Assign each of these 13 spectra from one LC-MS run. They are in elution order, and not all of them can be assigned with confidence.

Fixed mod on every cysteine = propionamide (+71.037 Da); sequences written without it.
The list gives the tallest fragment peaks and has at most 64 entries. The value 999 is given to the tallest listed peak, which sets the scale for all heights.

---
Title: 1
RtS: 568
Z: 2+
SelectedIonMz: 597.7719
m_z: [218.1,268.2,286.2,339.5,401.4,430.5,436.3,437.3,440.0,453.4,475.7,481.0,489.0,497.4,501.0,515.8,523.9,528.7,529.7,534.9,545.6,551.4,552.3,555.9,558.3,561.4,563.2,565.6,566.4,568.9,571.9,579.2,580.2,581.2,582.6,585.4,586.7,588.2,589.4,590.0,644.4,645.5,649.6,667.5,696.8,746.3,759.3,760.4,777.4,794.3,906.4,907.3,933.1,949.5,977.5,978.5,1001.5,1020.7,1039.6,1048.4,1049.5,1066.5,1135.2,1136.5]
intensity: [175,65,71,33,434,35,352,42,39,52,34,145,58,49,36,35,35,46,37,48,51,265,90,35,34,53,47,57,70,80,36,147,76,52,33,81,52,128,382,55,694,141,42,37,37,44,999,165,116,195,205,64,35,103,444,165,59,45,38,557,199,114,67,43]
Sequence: REDQDDFAAK [99%]
PTMs: none | Theoretical neutral mass: 1193.5313 Da | Precursor error: -1.7 ppm | Matched intensity: 67% | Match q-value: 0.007 | Protein match: Acetyl-CoA acetyltransferase (CPZ25_015195, A0A4V1GMA6) | Species: Eubacterium maltosivorans | Specificity: one end was not made by the enzyme
Fragment matches:
  759.3 b6
  644.4 b5
  1048.4 b9
  977.5 b8
  401.4 b3
  436.3 y4
  551.4 y5
  906.4 b7
  1049.5 b9 13C
  794.3 y7
  218.1 y2
  760.4 b6 13C
  978.5 b8 13C
  645.5 b5 13C
  777.4 y7-17
  949.5 a8
  552.3 y5 13C
  286.2 b2
  268.2 b2-18
  907.3 b7 13C
  437.3 y4 13C

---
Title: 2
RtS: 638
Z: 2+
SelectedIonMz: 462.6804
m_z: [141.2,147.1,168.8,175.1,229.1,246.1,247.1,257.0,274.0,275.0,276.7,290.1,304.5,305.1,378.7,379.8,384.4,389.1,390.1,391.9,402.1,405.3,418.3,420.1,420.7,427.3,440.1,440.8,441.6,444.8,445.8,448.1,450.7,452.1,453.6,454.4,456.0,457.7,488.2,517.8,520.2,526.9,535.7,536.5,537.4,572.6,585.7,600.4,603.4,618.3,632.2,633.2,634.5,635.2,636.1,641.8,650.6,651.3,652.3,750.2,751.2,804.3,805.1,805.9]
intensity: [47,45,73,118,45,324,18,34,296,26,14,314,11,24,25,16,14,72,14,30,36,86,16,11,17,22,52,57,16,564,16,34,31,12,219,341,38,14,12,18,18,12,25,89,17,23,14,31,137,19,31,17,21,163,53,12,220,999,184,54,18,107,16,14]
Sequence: CVDMN(+0.98)DR [99%]
PTMs: deamidation on N5 | Theoretical neutral mass: 923.3477 Da | Precursor error: -1.6 ppm | Matched intensity: 55% | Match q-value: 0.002 | Protein match: Formate--tetrahydrofolate ligase (fhs, A0A4P9C900) | Species: Eubacterium maltosivorans
Fragment matches:
  651.3 y5
  246.1 a2
  290.1 y2
  274.0 b2
  453.6 p-18^2
  652.3 y5 13C
  635.2 b5
  175.1 y1
  536.5 y4
  405.3 y3
  389.1 b3
  636.1 b5 13C
  147.1 a1
  537.4 y4 13C
  390.1 b3 13C

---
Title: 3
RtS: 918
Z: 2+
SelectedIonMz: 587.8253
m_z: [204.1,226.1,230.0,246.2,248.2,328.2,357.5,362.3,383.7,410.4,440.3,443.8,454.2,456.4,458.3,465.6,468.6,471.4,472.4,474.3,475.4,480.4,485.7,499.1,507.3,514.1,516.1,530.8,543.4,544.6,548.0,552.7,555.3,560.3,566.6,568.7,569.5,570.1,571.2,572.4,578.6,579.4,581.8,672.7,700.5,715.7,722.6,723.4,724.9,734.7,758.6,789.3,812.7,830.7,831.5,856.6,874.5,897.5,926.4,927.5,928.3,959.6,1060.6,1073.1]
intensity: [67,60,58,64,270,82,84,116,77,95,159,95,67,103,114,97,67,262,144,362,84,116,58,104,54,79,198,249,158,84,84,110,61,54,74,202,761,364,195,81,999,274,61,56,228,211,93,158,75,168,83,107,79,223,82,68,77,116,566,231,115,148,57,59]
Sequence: LTEDKLPETK as its M+1 isotope [99%]
PTMs: none | Theoretical neutral mass: 1172.6289 Da | Matched intensity: 33% | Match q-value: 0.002 | Protein match: N-acetyl-gamma-glutamyl-phosphate reductase (argC, A0A4P9C4X8) | Species: Eubacterium maltosivorans
Fragment matches:
  578.6 p-18^2
  926.4 b8
  474.3 y4
  248.2 y2
  530.8 y9^2
  927.5 b8 13C
  700.5 b6
  959.6 y8
  480.4 y8^2
  475.4 y4 13C
  1060.6 y9

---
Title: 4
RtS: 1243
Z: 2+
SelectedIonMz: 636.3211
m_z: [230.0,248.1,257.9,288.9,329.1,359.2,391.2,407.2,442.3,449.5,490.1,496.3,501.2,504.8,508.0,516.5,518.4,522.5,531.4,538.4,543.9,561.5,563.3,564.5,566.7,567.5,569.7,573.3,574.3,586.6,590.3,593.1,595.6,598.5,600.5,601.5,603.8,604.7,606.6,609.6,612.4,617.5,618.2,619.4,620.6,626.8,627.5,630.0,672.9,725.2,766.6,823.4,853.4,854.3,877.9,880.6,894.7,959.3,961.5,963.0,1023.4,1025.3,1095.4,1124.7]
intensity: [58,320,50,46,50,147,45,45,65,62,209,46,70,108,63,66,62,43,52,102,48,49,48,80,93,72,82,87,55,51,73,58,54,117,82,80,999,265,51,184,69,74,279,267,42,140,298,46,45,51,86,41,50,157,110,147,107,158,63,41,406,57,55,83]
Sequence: M(+15.99)DKNYIIETK as its M+1 isotope [99%]
PTMs: oxidation on M1 | Theoretical neutral mass: 1269.6275 Da | Matched intensity: 40% | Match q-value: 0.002 | Protein match: ABC transporter ATP-binding protein (CPZ25_019670, A0A4P9CES2) | Species: Eubacterium maltosivorans
Fragment matches:
  603.8 y5
  1023.4 b8
  248.1 y2
  604.7 y5 13C
  880.6 y7
  359.2 y3-18
  626.8 p-18^2
  504.8 y8^2
  894.7 b7
  766.6 y6
  1124.7 b9
  391.2 b3

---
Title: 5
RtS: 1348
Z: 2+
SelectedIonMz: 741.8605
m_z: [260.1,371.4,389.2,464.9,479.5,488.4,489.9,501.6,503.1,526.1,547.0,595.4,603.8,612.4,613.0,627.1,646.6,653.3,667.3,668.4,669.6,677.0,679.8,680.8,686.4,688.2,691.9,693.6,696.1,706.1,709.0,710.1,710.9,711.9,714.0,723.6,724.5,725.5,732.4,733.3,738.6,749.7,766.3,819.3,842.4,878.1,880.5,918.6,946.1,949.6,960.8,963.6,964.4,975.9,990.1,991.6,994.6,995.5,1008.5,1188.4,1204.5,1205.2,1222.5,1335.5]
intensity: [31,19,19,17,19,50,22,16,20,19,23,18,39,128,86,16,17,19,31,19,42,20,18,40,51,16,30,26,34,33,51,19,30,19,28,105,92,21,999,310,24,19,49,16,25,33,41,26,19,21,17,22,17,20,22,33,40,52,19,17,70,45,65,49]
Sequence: EESKQNYDVEIK as its M+1 isotope [99%]
PTMs: none | Theoretical neutral mass: 1480.7046 Da | Matched intensity: 45% | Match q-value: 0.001 | Protein match: ATPase (CPZ25_004470, A0A4P9C583) | Species: Eubacterium maltosivorans
Fragment matches:
  732.4 p-18^2
  612.4 y10^2
  1204.5 b10-18
  1222.5 b10
  488.4 y4
  766.3 y6
  880.5 y7
  994.6 b8
  991.6 y8-17
  260.1 y2
  677.0 y11^2

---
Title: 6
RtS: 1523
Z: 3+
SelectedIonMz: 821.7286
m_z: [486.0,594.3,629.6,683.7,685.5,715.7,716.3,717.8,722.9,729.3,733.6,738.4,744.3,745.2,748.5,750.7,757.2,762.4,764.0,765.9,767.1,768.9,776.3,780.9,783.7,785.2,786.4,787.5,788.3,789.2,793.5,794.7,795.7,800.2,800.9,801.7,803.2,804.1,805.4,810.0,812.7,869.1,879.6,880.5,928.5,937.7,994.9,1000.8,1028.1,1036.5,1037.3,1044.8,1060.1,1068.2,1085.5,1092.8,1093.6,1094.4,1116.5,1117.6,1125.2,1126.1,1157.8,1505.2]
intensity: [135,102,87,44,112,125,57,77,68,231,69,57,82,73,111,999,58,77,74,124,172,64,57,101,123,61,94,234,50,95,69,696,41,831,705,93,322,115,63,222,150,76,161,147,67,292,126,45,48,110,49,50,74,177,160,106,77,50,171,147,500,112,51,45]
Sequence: NVNM(+15.99)DDVKTNESEIEGRPTAAR as its M+1 isotope [75%]; alternatively N(+0.98)VNM(+15.99)DDVKTNESEIEGRPTAAR [5%]
Either deamidation, or the instrument picked a heavier isotope.
Fragment matches (best match):
  750.7 y20^3
  794.7 b14-18^2
  1125.2 y20^2
  803.2 b14^2
  1068.2 y19^2
  879.6 y16^2
  486.0 y9^2
  994.9 y18^2
  715.7 y13^2
  765.9 y14^2
  783.7 y21^3
  594.3 y11^2
  786.4 b7-18
  776.3 a7

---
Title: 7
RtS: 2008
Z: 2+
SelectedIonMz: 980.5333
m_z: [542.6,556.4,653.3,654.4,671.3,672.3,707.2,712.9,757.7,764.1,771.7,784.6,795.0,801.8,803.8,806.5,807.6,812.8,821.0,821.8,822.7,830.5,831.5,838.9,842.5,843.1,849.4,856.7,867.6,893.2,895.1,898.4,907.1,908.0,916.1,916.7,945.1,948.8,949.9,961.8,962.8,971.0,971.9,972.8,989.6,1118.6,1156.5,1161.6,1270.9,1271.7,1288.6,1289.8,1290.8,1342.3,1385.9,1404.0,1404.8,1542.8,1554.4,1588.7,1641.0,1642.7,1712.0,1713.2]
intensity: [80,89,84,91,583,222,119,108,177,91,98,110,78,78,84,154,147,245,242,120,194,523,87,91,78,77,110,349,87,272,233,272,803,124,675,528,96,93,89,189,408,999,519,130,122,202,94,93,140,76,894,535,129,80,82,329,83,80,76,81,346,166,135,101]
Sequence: AVEAGKDGLESTRNIVATK as its M+1 isotope [99%]
PTMs: none | Theoretical neutral mass: 1958.0433 Da | Matched intensity: 48% | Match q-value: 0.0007 | Protein match: phosphoenolpyruvate--glycerone phosphotransferase (dhaL, A0A4V1GM94) | Species: Eubacterium maltosivorans
Fragment matches:
  971.0 p-18^2
  1288.6 y12
  907.1 b18^2
  671.3 b7
  830.5 y16^2
  856.7 b17^2
  1641.0 b16
  1404.0 y13
  821.0 b16^2
  895.1 y17^2
  672.3 b7 13C
  1118.6 y10
  1712.0 b17
  989.6 y9
  1713.2 b17 13C
  654.4 b7-17
  556.4 b6
  653.3 b7-18
  1404.8 y13 13C
  1588.7 y15
  795.0 y15^2

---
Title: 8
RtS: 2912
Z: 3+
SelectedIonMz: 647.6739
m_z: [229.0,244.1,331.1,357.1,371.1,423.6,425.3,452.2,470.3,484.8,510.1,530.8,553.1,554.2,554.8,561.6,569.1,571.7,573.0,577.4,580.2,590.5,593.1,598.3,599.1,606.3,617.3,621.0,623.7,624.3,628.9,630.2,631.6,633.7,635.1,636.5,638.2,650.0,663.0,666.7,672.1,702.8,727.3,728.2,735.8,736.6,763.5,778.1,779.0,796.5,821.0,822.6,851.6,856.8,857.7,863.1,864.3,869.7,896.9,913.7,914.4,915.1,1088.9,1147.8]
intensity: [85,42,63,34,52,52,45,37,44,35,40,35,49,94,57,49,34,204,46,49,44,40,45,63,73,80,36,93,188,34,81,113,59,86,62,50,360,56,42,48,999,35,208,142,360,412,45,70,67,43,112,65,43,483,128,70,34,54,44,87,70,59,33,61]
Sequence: IDAGLQPADEDTVVAARAK as its M+1 isotope [90%]
PTMs: none | Theoretical neutral mass: 1939.0011 Da | Matched intensity: 46% | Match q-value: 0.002 | Protein match: Propanediol dehydratase large subunit PduC (pduC, A0A4P9C890) | Species: Eubacterium maltosivorans
Fragment matches:
  672.1 y13^2
  856.8 y17^2
  735.8 y14^2
  727.3 y14-17^2 or y14-18^2
  571.7 y17^3
  623.7 y12^2
  821.0 y16^2
  554.2 b11-18^2
  913.7 y18^2 or y9-17
  229.0 b2
  598.3 b6
  470.3 b5
  452.2 b5-18
  357.1 b4

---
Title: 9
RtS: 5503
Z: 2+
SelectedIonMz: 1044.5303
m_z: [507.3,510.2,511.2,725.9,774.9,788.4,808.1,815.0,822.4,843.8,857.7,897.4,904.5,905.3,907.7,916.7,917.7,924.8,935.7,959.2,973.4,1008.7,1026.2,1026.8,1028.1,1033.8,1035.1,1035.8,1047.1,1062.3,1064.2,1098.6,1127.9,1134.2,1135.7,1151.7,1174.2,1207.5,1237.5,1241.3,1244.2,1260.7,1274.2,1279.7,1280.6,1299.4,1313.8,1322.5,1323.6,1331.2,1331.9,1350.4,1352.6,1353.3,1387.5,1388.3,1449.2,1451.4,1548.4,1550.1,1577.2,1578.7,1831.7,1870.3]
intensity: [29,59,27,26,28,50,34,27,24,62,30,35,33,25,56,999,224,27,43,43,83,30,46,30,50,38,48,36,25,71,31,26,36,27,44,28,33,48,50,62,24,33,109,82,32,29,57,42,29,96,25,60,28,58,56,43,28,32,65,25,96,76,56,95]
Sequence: AAIPGEVVASKEFYDYEAK as its M+1 isotope [99%]
PTMs: none | Theoretical neutral mass: 2086.0259 Da | Matched intensity: 38% | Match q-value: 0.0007 | Protein match: D-alanine--D-alanine ligase (ddl, A0A4P9CAF5) | Species: Eubacterium maltosivorans
Fragment matches:
  916.7 y16^2
  973.4 y17^2
  1279.7 y10
  510.2 y4
  1831.7 y16
  788.4 y6
  1035.1 p-18^2
  1135.7 b12-17
  1280.6 y10 13C
  1064.2 y8
  774.9 y13^2

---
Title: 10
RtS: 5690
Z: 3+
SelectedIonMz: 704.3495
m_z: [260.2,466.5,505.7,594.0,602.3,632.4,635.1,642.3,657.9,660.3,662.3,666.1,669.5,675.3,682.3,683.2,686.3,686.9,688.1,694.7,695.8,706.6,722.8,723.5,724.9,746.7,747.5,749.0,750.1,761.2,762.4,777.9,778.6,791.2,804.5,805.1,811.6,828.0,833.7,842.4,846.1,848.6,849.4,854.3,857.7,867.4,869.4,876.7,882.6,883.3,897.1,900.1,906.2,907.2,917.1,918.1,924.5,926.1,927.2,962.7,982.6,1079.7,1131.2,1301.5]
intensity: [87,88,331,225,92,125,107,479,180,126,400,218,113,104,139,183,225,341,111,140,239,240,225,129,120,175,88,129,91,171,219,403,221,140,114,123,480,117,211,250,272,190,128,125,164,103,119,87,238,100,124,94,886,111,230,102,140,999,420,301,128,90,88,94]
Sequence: DAIYEHLKSEGYDITDLK as its M+1 isotope [90%]
PTMs: none | Theoretical neutral mass: 2109.0266 Da | Matched intensity: 32% | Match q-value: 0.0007 | Protein match: RpiB/LacA/LacB family sugar-phosphate isomerase (CPZ25_014535, A0A4P9CAJ9) | Species: Eubacterium maltosivorans
Fragment matches:
  926.1 b16^2
  906.2 y15^2
  642.3 y16^3
  962.7 y16^2
  842.4 b7
  917.1 b16-18^2
  594.0 b10^2
  761.2 b13^2
  924.5 y8
  982.6 b17^2
  635.1 y11^2
  867.4 y7
  260.2 y2

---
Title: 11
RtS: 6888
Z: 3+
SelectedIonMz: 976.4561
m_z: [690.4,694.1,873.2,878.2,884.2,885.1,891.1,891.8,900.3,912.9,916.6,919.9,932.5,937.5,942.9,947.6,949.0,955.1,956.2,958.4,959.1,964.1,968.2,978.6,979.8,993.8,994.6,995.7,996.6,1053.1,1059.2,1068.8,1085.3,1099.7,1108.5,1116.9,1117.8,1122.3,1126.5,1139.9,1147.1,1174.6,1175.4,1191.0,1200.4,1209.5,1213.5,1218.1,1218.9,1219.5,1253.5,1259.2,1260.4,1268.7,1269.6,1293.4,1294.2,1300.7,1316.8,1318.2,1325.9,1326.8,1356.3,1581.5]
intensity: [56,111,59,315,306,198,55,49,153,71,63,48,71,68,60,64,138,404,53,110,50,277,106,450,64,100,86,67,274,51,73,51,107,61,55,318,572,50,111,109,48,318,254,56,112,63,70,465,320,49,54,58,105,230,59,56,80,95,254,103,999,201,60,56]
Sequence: YLNTSDPLELAEHCM(+15.99)EDIDKEFVK as its M+1 isotope [85%]; alternatively YLN(+0.98)TSDPLELAEHCM(+15.99)EDIDKEFVK [15%]
Either deamidation, or the instrument picked a heavier isotope.
PTMs: oxidation on M15 | Theoretical neutral mass: 2925.3412 Da | Matched intensity: 37% | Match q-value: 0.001 | Protein match: 3-isopropylmalate dehydratase small subunit (leuD, A0A4P9C6G9) | Species: Eubacterium maltosivorans
Fragment matches (best match):
  1325.9 y22^2
  1218.1 y20^2
  1116.9 y18^2
  1174.6 y19^2
  878.2 y7 or y22-18^3
  884.2 y22^3
  1316.8 y22-18^2
  1268.7 y21^2
  694.1 b6
  958.4 b16-18^2
  947.6 y15^2
  891.1 y14^2
  1068.8 y17^2

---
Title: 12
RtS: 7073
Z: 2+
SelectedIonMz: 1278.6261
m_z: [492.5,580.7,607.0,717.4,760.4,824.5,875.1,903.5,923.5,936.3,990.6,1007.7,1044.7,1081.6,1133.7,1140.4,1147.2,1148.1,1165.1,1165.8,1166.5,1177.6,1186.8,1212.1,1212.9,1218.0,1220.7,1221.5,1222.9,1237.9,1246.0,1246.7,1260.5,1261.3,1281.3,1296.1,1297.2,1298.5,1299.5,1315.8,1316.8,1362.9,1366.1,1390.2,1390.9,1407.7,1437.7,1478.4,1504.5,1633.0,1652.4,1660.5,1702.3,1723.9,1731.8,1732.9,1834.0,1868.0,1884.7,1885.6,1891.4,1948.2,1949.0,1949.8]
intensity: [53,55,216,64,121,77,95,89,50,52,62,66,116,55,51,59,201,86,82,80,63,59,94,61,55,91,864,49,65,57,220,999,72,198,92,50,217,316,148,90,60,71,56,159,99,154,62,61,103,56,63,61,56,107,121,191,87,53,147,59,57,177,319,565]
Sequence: AIGHLDPGAASSAEILEVFYNHM(+15.99)P as its M+1 isotope [99%]
PTMs: oxidation on M23 | Theoretical neutral mass: 2554.2162 Da | Matched intensity: 31% | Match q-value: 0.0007 | Protein match: phosphoenolpyruvate--glycerone phosphotransferase (dhaL, A0A4V1GM94) | Species: Eubacterium maltosivorans
Fragment matches:
  1220.7 b23^2
  1949.0 y18
  607.0 b6
  1147.2 b22^2
  1407.7 y11
  1731.8 b18
  1723.9 y15
  1390.9 b15
  903.5 b10
  1834.0 y17-18
  1165.8 y9
  824.5 y6
  990.6 b11
  1633.0 b17
  492.5 b5
  923.5 y7

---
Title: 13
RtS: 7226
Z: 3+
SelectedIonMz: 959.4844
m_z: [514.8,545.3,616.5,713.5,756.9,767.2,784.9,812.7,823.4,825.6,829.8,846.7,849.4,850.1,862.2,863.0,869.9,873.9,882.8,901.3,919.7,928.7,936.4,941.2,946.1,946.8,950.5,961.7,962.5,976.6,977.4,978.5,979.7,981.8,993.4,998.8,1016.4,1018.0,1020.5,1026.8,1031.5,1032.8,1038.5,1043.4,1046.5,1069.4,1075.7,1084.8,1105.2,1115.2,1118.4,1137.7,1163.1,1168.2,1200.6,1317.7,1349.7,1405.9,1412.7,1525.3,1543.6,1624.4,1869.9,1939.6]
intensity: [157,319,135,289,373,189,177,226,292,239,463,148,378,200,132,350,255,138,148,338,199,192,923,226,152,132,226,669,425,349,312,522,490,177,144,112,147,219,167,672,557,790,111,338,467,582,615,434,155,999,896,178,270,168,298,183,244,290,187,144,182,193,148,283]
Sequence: AVQMGGPSGGCVPAELVDTVIDYPSITK as its M+1 isotope [90%]
PTMs: only the fixed ones | Theoretical neutral mass: 2874.4143 Da | Matched intensity: 31% | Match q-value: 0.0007 | Protein match: NADH-quinone oxidoreductase subunit NuoF (CPZ25_006595, A0A4P9C6A1) | Species: Eubacterium maltosivorans
Fragment matches:
  936.4 y8
  1118.4 y21^2
  1026.8 b21^2
  961.7 b20-18^2
  1075.7 b22-18^2
  1046.5 y19^2
  1084.8 b22^2
  545.3 y5
  823.4 y7
  812.7 b17^2
  1018.0 y18^2 or b21-18^2
  767.2 b9-18
  1412.7 b15
  1016.4 b11

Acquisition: Organism of origin: Eubacterium maltosivorans. Conditions of this sample: material: cells; time: late exponential phase. enzyme=trypsin. Fragmentation was carried out by CID, with LTQ Orbitrap as the instrument. MS2 resolution: low (0.5 m/z tolerance).